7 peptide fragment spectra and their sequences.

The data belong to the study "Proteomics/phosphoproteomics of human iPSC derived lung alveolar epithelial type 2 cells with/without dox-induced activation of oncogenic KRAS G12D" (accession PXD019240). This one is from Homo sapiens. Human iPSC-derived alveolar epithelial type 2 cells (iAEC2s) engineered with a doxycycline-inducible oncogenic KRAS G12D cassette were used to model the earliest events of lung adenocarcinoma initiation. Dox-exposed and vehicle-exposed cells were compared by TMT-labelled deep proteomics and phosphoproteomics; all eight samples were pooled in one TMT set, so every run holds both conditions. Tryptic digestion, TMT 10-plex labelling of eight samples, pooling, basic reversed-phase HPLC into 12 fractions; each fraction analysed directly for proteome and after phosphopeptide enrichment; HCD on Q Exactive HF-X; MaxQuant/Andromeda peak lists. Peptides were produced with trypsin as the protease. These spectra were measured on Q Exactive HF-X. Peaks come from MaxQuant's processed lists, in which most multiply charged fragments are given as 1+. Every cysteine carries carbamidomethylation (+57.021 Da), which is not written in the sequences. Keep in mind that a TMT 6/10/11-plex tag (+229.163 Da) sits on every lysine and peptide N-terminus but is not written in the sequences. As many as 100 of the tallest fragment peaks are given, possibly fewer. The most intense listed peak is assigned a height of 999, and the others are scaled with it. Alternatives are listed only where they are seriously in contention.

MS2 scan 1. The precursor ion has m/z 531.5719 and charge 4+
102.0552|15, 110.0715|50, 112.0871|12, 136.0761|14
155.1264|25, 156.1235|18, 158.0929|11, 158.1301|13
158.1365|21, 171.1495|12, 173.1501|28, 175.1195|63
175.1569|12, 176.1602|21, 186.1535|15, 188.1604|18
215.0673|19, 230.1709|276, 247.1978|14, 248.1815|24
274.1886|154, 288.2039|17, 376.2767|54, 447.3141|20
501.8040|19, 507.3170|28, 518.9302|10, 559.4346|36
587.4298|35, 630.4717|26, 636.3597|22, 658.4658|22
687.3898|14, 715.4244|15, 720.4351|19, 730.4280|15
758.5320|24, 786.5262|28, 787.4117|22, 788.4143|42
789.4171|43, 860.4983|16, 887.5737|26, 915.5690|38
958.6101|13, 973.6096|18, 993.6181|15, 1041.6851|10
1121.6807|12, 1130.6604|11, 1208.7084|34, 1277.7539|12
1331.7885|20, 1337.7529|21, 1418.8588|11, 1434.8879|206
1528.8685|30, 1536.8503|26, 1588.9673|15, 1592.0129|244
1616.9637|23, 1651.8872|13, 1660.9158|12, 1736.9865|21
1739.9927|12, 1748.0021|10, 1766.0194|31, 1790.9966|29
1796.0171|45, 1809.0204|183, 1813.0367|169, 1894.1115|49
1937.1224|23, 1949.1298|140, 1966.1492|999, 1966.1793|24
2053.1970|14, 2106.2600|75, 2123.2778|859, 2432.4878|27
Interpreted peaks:
102.0552 imm. E
230.1709 tag ion
376.2767 y1
501.8040 b5 2+
507.3170 y2
559.4346 a1
587.4298 b1
630.4717 a2
636.3597 y3
658.4658 b2
758.5320 a3
786.5262 b3
887.5737 a4
915.5690 b4
993.6181 y4
1121.6807 y5
1130.6604 b6
1208.7084 y6
1337.7529 y7
1536.8503 y9
1588.9673 a8
1616.9637 b8
1748.0021 b9
2123.2778 precursor
Top candidate: KAQESQKEMK
Assignment confidence: fairly high
Cleavages seen: 9 of 9
Order not shown by the fragments: none

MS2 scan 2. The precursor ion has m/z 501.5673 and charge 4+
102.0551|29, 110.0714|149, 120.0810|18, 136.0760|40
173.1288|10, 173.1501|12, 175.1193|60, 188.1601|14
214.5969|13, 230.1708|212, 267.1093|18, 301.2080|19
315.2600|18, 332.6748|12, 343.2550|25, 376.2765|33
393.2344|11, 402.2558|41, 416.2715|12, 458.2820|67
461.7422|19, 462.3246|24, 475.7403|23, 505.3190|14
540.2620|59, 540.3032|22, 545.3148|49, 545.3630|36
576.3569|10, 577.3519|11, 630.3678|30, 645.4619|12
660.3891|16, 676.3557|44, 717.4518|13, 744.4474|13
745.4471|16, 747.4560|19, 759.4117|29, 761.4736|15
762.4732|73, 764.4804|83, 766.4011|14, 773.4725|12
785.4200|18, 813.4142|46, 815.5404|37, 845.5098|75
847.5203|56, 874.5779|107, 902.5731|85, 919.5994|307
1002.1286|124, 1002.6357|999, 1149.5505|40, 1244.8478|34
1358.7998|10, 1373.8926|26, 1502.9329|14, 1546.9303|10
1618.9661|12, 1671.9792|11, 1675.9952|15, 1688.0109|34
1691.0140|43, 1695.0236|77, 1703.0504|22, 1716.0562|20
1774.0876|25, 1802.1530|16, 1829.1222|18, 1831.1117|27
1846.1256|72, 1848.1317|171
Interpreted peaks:
102.0551 imm. E
175.1193 y1
230.1708 tag ion
301.2080 b1
402.2558 b2
630.3678 b4
645.4619 y3
759.4117 b5
1002.1286 precursor 2+
1244.8478 y6
1358.7998 b8
1373.8926 y7
1502.9329 y8
1703.0504 y10
1716.0562 b9
Top candidate: ATVEELKEKLR
Assignment confidence: fairly high
Cleavages seen: 8 of 10
Organism: Homo sapiens
Order not shown by the fragments: L6-E8

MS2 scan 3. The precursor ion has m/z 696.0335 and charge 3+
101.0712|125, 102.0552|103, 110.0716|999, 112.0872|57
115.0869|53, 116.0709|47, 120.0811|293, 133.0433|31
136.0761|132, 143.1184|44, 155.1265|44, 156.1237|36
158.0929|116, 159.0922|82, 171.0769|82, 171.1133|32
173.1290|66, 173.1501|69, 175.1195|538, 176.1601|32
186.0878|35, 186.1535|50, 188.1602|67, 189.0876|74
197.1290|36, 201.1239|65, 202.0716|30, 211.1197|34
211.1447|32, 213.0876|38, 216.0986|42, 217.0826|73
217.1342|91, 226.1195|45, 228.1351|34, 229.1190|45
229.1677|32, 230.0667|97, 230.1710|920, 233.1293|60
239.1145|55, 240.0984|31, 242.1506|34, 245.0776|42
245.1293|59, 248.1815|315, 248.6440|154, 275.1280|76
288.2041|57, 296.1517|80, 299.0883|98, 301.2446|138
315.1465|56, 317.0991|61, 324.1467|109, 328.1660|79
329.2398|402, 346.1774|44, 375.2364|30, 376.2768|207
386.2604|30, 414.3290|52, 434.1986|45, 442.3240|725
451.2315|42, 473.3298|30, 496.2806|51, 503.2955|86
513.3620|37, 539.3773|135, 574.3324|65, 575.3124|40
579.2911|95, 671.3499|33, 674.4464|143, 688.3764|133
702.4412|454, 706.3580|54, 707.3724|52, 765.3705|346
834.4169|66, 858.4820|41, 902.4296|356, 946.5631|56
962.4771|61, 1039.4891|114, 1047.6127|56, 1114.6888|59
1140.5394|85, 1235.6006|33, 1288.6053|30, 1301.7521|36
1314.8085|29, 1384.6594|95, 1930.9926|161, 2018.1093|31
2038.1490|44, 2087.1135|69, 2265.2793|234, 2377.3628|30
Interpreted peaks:
101.0712 imm. Q
102.0552 imm. E
110.0716 imm. H
112.0872 imm. R-NH3
120.0811 imm. F
136.0761 imm. Y
158.0929 y1-NH3
159.0922 imm. W
175.1195 y1
211.1197 int(TH-CO)
211.1447 int(LP)
217.1342 int(PF-CO)
226.1195 y3 2+
230.1710 tag ion
239.1145 int(TH)
245.1293 int(PF)
275.1280 int(HH)
296.1517 int(HW-CO)
301.2446 a1
315.1465 int(WQ)
324.1467 int(HW)
328.1660 int(PFT-H2O)
329.2398 b1
346.1774 int(PFT)
414.3290 a2
442.3240 b2
451.2315 y3
539.3773 b3
579.2911 y4
674.4464 a4
702.4412 b4
765.3705 y5
902.4296 y6
946.5631 b6
1039.4891 y7
1047.6127 b7
1140.5394 y8
1384.6594 y10
Top candidate: VLPYPFTHHWQFER
Assignment confidence: high
Cleavages seen: 11 of 13
Organism: Homo sapiens
Order not shown by the fragments: P5-F6, F12-E13

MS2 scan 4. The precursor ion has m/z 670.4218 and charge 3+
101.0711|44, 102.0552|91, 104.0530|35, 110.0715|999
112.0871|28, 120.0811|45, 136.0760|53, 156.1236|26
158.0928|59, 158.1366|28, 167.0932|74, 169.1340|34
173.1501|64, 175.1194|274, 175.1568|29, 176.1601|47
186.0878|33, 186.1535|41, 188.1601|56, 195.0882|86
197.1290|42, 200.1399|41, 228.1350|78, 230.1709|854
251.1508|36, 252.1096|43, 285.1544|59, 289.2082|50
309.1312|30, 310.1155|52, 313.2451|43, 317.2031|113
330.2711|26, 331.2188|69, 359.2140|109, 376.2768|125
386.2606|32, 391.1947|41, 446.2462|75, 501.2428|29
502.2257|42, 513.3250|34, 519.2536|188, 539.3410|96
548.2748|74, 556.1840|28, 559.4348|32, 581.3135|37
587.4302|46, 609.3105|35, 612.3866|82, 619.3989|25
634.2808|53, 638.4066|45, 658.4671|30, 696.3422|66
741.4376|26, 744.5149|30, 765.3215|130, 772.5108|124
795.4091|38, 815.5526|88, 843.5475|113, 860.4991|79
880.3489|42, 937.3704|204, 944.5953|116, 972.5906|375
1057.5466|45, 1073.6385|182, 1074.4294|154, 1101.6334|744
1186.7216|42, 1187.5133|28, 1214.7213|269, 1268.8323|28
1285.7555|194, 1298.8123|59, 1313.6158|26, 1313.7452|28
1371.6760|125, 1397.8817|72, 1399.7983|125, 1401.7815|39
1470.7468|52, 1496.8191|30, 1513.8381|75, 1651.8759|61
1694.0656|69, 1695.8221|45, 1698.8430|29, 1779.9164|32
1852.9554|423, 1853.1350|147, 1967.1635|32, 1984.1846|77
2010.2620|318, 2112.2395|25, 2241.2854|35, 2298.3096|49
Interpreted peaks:
101.0711 imm. Q
102.0552 imm. E
112.0871 imm. R-NH3
158.0928 y1-NH3
175.1194 y1
230.1709 tag ion
289.2082 a1
317.2031 b1
386.2606 a2
513.3250 b3
741.4376 b5
1268.8323 y9
1298.8123 b8
1397.8817 b9
Top candidate: SPVVELSKVPLVQR
Assignment confidence: fairly high
Cleavages seen: 6 of 13
Organism: Homo sapiens
Order not shown by the fragments: P2-V3, V4-E5, L6-K8, P10-Q13

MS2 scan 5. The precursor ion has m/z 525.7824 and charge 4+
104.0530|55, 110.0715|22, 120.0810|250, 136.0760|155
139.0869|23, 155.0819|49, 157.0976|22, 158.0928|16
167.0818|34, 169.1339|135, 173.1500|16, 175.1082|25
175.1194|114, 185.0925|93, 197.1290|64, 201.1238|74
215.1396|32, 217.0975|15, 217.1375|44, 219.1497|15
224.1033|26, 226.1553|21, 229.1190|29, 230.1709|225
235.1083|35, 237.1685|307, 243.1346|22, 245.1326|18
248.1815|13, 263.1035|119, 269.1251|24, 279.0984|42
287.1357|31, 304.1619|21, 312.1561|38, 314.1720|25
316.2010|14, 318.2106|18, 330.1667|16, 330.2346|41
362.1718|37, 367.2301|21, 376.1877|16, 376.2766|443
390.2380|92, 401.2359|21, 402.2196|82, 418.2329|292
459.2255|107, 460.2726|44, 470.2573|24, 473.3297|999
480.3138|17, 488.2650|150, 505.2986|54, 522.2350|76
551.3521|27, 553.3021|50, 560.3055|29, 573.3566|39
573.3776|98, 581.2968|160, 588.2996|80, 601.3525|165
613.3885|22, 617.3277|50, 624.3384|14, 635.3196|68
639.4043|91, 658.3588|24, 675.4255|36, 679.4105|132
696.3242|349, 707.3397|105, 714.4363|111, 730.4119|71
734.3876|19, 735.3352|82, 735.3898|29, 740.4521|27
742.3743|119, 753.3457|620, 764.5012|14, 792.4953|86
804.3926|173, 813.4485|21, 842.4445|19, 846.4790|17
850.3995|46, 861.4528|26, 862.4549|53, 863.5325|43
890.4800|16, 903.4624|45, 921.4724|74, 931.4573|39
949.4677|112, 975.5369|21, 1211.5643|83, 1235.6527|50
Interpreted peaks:
104.0530 imm. M
120.0810 imm. F
136.0760 imm. Y
155.0819 int(GP)
169.1339 int(PV-CO)
197.1290 int(PV)
201.1238 int(DL-CO)
215.1396 int(LT)
229.1190 int(DL)
230.1709 tag ion
235.1083 int(FD-CO)
237.1685 y2 2+
263.1035 int(FD)
279.0984 int(YD)
312.1561 int(DLT-H2O)
330.1667 int(DLT)
362.1718 int(VFD)
376.1877 int(FDL)
376.2766 y1
390.2380 a2
418.2329 b2
459.2255 int(PVFD)
473.3297 y2
553.3021 a3
581.2968 b3
675.4255 y4
696.3242 b4
735.3352 b5-H2O
753.3457 b5
850.3995 b6
921.4724 a7
931.4573 b7-H2O
949.4677 b7
1211.5643 b9
Top candidate: GMYDGPVFDLTTTPK
Assignment confidence: high
Cleavages seen: 10 of 14
Organism: Homo sapiens
Order not shown by the fragments: G1-M2, F8-D9, L10-T11

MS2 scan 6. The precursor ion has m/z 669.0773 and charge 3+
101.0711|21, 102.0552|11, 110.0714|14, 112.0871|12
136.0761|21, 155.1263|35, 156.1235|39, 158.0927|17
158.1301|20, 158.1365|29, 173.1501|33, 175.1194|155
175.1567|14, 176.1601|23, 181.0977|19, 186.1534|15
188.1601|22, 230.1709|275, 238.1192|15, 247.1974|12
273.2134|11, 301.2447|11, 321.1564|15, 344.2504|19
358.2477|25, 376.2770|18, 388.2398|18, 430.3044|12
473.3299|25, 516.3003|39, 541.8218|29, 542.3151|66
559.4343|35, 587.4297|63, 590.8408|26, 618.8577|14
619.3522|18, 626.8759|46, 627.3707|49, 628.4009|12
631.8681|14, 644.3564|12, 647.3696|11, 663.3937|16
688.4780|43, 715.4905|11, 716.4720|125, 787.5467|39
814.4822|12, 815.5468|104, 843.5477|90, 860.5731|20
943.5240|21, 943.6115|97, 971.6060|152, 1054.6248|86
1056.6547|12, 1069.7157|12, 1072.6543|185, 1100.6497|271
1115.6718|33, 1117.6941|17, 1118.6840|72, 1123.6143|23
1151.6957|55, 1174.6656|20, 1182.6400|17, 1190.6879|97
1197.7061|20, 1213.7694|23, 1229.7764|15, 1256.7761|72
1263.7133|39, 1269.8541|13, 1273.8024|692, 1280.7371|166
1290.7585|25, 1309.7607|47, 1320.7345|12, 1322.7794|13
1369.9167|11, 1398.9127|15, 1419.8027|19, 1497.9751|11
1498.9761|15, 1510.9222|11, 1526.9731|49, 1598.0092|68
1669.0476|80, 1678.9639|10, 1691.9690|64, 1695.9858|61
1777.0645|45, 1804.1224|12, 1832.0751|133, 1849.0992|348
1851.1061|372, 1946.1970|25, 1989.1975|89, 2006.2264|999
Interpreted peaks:
101.0711 imm. Q
102.0552 imm. E
112.0871 imm. R-NH3
136.0761 imm. Y
158.0927 y1-NH3
175.1194 y1
230.1709 tag ion
321.1564 y2-NH3
559.4343 a1
587.4297 b1
688.4780 a2
716.4720 b2
787.5467 a3
815.5468 b3
1190.6879 y8
1269.8541 b5
Top candidate: KEVPKQQAAYR
Assignment confidence: fairly high
Cleavages seen: 5 of 10
Organism: Homo sapiens
Order not shown by the fragments: P4-K5, Q6-Y10

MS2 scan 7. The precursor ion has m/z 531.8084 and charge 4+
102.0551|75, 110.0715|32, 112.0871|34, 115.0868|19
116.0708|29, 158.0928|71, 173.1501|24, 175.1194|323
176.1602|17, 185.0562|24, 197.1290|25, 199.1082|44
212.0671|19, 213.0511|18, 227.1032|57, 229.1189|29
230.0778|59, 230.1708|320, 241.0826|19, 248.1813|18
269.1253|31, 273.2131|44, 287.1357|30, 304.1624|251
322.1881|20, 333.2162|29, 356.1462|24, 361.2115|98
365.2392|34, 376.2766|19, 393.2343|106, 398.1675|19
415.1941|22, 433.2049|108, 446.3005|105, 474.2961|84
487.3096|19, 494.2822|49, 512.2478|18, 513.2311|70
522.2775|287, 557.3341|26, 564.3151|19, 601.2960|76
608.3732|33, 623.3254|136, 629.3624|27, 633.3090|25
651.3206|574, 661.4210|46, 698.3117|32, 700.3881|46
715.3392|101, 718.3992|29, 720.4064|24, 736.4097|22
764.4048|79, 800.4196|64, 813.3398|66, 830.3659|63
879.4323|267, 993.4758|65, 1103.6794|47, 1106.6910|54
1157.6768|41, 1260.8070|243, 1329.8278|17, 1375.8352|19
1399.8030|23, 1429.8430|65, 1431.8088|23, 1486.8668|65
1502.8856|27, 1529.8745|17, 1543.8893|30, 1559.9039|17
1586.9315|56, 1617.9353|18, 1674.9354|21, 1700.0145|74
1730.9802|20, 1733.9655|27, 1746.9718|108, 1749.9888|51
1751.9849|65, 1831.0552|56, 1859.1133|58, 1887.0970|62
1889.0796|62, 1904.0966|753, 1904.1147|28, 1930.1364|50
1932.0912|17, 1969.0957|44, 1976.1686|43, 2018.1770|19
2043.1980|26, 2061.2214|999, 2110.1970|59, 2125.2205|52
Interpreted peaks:
102.0551 imm. E
112.0871 imm. R-NH3
158.0928 y1-NH3
175.1194 y1
230.1708 tag ion
287.1357 y2-NH3
304.1624 y2
333.2162 a1
361.2115 b1
446.3005 a2
474.2961 b2
557.3341 b3-CH4SO
661.4210 y3
800.4196 b5-CH4SO
1157.6768 b6-CH4SO
1260.8070 y6
1375.8352 y7
1399.8030 b8-CH4SO
1486.8668 y8-NH3
1586.9315 y9-CH4SO
1700.0145 y10-CH4SO
1746.9718 y10-NH3
1932.0912 b10-H2O
Top candidate: MIM[Oxidation]QDKLEKER
Assignment confidence: high
Cleavages seen: 7 of 10
Order not shown by the fragments: M3-Q4, K6-E8